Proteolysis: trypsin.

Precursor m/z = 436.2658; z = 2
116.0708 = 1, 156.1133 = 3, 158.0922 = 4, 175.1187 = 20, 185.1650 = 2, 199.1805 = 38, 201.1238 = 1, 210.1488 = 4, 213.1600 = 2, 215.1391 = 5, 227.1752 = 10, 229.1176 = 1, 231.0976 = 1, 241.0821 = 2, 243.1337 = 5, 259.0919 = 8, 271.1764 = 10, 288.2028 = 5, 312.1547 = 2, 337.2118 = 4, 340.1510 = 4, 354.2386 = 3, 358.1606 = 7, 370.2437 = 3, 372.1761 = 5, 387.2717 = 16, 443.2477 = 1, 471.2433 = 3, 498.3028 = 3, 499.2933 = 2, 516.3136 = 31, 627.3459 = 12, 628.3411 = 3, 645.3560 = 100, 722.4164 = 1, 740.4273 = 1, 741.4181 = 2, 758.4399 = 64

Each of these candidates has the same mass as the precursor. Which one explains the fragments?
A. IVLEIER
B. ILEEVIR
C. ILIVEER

Final answer: B, ILEEVIR. Matching the b and y ions to the spectrum gives 3 for A, 7 for B and 4 for C.

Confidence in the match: 99%
Fragment ions: 158.0922 -> y1-NH3+ | 175.1187 -> y1+ | 185.1650 -> int VI-CO | 199.1805 -> a2+ | 201.1238 -> int EV-CO | 213.1600 -> int VI | 215.1391 -> int LE-CO | 227.1752 -> b2+ | 229.1176 -> int EV | 231.0976 -> int EE-CO | 241.0821 -> int EE-H2O | 243.1337 -> int LE | 259.0919 -> int EE | 271.1764 -> y2-NH3+ | 288.2028 -> y2+ | 340.1510 -> int EEV-H2O | 358.1606 -> int EEV | 370.2437 -> y3-NH3+ | 372.1761 -> int LEE | 387.2717 -> y3+ | 471.2433 -> int LEEV | 498.3028 -> y4-H2O+ | 516.3136 -> y4+ | 627.3459 -> y5-H2O+ | 645.3560 -> y5+ | 740.4273 -> y6-H2O+ | 741.4181 -> y6-NH3+ | 758.4399 -> y6+